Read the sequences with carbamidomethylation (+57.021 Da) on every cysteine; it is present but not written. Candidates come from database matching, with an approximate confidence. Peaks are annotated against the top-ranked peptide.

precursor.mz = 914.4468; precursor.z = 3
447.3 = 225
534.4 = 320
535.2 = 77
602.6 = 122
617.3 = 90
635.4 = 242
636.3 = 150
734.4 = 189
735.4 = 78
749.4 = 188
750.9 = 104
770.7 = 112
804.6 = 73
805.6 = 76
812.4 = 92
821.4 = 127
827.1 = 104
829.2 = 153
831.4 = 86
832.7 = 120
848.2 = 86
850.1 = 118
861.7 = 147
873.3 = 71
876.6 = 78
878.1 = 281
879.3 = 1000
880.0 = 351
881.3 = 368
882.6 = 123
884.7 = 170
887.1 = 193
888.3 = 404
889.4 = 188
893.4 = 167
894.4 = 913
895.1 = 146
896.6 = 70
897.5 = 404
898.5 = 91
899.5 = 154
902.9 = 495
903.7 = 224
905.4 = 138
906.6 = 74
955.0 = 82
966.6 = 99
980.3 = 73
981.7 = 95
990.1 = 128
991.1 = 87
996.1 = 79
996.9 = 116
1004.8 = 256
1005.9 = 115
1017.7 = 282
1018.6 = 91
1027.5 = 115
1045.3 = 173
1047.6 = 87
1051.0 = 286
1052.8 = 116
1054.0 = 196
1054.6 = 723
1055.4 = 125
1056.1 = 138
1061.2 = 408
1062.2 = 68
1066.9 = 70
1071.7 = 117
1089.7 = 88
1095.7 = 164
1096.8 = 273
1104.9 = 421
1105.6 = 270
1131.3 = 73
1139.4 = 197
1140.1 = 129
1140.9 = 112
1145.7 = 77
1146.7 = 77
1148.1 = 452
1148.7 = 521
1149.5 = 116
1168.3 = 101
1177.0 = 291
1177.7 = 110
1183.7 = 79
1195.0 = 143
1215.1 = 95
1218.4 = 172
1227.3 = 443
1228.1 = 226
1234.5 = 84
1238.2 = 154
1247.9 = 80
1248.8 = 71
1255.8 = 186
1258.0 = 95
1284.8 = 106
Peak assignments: y5 447.3 | y6 +S 534.4 | y7 +T 635.4 | y8 +V 734.4 | y11 +QQV 1089.7 | y24^2 1258.0 | b11 1183.7 | b15^2 827.1 | b17^2 +QQ 955.0 | b18^2 +V 1004.8 | b20^2 +VT 1104.9 | b21^2 +S 1148.1 | b22^2 +G 1177.0 | b23^2 +T 1227.3 | b24^2 +G 1255.8 | y7-H2O 617.3 | y8+i 735.4
Proposed peptides:
1. KVM[+15.9949]SEDTASSMWGILQQVVTSGTGGR | likely, 75%
2. KVMSEDTASSM[+15.9949]WGILQQVVTSGTGGR | long shot, 20%
These differ only in where the modification sits.
Measured neutral mass: 2740.319 Da

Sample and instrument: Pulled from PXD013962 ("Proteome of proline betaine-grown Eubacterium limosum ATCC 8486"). Taxonomy: Eubacterium limosum. Sample conditions: strain: ATCC 8486; material: cells; medium: defined medium with 50 mM proline betaine; treatment: growth substrate proline betaine. The protease used was trypsin. The measurements were made on Orbitrap Fusion. Low-resolution MS/MS; allow 0.5 m/z on fragment masses.